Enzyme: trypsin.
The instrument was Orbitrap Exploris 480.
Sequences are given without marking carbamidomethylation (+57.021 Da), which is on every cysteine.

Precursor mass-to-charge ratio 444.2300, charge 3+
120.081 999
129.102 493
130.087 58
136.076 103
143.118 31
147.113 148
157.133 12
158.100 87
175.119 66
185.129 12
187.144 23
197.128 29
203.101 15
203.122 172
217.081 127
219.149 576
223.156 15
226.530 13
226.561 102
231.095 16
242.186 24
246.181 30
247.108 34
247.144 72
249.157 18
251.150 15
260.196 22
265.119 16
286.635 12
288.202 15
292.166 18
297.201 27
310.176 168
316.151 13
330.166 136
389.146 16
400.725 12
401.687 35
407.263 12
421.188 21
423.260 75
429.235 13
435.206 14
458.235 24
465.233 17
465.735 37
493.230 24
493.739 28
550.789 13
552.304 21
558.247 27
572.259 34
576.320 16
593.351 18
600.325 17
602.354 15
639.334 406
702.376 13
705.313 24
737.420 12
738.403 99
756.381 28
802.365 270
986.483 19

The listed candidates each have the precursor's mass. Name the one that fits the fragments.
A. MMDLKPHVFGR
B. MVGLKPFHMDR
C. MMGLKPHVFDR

The answer is B.

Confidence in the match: 99%
Explained peaks: [(120.08, "immonium F"), (175.12, "y1"), (203.12, "a2"), (401.69, "y6++"), (421.19, "y3"), (465.74, "y7++"), (550.79, "y9++"), (558.25, "y4"), (600.33, "y10++"), (705.31, "y5"), (802.37, "y6")]